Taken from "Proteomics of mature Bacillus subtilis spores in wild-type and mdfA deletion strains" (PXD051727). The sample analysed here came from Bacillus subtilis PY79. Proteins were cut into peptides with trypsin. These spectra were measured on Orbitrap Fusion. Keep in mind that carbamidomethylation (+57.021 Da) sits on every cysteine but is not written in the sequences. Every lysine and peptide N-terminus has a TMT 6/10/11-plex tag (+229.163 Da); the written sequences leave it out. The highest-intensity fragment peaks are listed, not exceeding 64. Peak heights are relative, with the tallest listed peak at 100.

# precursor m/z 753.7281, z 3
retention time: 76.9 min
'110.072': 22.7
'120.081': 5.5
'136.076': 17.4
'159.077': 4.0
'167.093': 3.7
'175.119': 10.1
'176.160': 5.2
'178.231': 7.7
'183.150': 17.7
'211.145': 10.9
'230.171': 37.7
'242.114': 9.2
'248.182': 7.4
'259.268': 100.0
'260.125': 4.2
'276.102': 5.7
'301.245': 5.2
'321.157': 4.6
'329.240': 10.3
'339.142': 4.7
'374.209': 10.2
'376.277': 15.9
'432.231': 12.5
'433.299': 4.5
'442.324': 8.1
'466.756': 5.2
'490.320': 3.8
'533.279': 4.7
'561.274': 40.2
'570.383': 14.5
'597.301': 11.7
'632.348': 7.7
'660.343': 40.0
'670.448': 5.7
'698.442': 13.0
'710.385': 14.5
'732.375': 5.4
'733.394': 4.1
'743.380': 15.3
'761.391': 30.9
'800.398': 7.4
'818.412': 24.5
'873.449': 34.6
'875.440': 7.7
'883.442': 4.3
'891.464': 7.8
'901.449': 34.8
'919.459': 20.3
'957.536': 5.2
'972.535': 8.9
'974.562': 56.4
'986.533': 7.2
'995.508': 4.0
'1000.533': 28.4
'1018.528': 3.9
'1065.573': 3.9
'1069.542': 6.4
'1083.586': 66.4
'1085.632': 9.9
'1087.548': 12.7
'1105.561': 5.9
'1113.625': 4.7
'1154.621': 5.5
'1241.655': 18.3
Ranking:
  SDEVTGTVSAPIYLSTAYR (0.99)
Modifications: only the fixed ones
Chemical formula: C97[13C]4H160N23[15N]O34
Calculated mass: 2258.1633 Da
Precursor error: -0.4 ppm
Explained intensity: 59%
Bond coverage: 14 of 18
Species: Bacillus subtilis
Order not shown by the fragments: S1-D2, S15-Y18
Fragment ions: 136.076 = Imm-Y, 159.077 = internal-TG, 175.119 = y(1), 183.150 = internal-PI-CO, 211.145 = internal-PI, 230.171 = whole tag, 242.114 = internal-TGT-H2O, 260.125 = internal-TGT, 321.157 = y(2)-NH3, 374.209 = internal-PIY, 432.231 = b(2), 533.279 = a(3), 561.274 = b(3), 597.301 = y(5), 632.348 = a(4), 660.343 = b(4), 710.385 = y(6), 733.394 = a(5), 743.380 = b(5)-H2O, 761.391 = b(5), 800.398 = b(6)-H2O, 818.412 = b(6), 873.449 = y(7), 891.464 = a(7), 901.449 = b(7)-H2O, 919.459 = b(7), 986.533 = y(8), 1018.528 = b(8), 1065.573 = y(9)-H2O, 1083.586 = y(9), 1087.548 = b(9)-H2O, 1105.561 = b(9), 1154.621 = y(10), 1241.655 = y(11)